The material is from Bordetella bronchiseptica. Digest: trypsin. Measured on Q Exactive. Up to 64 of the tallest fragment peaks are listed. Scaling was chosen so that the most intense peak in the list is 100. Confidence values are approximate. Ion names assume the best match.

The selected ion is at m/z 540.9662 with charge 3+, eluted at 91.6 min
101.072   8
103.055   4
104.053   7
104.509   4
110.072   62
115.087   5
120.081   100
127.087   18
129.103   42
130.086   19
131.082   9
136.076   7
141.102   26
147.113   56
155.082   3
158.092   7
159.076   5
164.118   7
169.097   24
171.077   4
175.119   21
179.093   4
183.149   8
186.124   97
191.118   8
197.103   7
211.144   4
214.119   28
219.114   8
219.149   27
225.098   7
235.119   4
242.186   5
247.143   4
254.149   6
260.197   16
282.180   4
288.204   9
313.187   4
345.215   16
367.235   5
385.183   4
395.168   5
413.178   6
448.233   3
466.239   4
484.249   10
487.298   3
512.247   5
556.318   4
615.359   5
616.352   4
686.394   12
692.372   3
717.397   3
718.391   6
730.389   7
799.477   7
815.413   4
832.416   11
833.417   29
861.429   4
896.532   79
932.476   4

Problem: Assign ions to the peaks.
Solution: 175.12 -> y1 +R | 288.20 -> y2 +L | 615.36 -> y6 | 686.39 -> y7 +A | 799.48 -> y8 +L | 896.53 -> y9 +P | 214.12 -> b2 +NV | 313.19 -> b3 +V | 158.09 -> y1-NH3 | 186.12 -> a2 | 282.18 -> int(PLA) | 413.18 -> int(STSH) | 101.07 -> immonium Q | 110.07 -> immonium H

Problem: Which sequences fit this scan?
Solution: NVVSTSHPLAAQAGLR
Estimated confidence: high, 99%

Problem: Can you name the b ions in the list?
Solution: b2 and b3.

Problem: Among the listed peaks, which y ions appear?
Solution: y1, y2, y6, y7, y8 and y9.

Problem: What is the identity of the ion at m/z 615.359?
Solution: The ion observed at m/z 615.359 is y6. It represents the last 6 residues (AQAGLR), charge 1+.